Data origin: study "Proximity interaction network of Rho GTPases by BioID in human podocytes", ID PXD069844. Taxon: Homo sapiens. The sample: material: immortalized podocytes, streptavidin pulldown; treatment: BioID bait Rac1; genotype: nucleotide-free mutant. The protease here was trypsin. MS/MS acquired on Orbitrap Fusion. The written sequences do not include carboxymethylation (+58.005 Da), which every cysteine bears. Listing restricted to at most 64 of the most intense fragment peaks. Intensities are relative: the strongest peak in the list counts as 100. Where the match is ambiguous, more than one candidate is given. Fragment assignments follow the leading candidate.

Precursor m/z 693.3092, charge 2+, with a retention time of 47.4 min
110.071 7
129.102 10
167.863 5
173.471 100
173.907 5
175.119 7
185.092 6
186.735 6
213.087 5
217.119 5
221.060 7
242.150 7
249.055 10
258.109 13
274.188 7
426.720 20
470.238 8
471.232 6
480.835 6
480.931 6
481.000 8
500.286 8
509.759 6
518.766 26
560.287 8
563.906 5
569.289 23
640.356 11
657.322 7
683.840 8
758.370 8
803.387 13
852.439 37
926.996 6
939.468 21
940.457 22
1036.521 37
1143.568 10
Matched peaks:
175.119	y(1) +R
640.356	y(5)
852.439	y(7) +PD
426.720	y(7)++
939.468	y(8) +S
470.238	y(8)++
1036.521	y(9) +P
518.766	y(9)++
569.289	y(10)++ +T
249.055	b(2) +SC
509.759	y(9)-H2O++
560.287	y(10)-H2O++
221.060	a(2)
185.092	internal-PS
213.087	internal-PD
242.150	internal-QI
110.071	imm. H
Sequence: SCTPSPDQISHR [very strong]
PTMs: only the fixed ones | Mass error: -0.2 ppm | Intensity explained: 48% | Protein match: Zinc finger CCCH-type antiviral protein 1 (ZC3HAV1, Q7Z2W4) | Precursor neutral mass: 1384.604 Da | Residues whose order the peaks leave open: S1-C2, P6-D7, Q8-H11